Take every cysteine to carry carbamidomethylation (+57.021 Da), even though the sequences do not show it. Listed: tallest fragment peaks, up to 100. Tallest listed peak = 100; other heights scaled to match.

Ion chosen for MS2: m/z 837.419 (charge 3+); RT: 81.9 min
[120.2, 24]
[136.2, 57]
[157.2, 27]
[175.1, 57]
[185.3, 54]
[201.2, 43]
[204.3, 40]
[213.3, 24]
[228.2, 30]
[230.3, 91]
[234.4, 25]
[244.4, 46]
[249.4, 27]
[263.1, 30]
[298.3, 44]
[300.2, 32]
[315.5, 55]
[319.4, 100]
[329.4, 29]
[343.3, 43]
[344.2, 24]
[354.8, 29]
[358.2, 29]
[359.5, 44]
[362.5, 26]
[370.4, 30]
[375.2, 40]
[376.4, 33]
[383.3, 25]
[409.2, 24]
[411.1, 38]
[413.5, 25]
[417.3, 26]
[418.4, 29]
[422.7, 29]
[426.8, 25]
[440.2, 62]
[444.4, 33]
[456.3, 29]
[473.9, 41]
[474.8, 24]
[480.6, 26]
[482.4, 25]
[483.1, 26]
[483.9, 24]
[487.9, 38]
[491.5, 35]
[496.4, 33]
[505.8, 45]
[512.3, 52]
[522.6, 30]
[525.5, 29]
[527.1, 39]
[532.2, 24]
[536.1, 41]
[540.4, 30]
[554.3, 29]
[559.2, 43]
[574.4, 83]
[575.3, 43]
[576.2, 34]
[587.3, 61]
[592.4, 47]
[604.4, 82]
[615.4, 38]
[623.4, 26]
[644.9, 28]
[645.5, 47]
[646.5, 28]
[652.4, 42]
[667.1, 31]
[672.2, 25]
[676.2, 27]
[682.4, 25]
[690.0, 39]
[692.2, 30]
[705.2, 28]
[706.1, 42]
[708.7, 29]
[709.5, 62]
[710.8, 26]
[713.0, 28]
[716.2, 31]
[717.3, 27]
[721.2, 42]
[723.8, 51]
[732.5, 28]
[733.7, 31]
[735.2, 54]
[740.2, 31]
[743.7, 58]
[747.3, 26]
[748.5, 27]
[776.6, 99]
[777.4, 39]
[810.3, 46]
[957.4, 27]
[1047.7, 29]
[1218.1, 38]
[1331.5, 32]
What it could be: {"LAILAEQYEQSINEMMASQALR isolated at M+1": "65%", "LAILAEQYEQSINEMMASQ(deam)ALR": "15%", "LAILAEQYEQSIN(deam)EMMASQALR": "5%"}
Neutral mass: 2509.235 Da (M+1 peak)
Labelled peaks for the leading candidate:
136.2: immonium Y
157.2: a2 or y1-H2O
175.1: y1
185.3: b2
298.3: b3
359.5: y3
482.4: b5
574.4: y5
645.5: y6
676.2: y12²⁺
740.2: y13²⁺
776.6: y7
777.4: y7 iso1

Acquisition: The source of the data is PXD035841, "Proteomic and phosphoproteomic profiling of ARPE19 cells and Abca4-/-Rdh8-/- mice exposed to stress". Species listed for the study: Homo sapiens and Mus musculus. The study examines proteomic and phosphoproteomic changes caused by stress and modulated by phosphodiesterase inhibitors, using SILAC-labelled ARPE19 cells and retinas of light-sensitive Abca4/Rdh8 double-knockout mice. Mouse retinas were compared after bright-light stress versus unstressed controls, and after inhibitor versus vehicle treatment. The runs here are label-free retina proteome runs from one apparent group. Sample conditions: genotype: Abca4-/-Rdh8-/- double knockout; material: retina. For digestion, trypsin was used. Spectra were recorded on Orbitrap Fusion Lumos using HCD fragmentation. Fragments were measured at unit resolution, so match them within 0.5 m/z.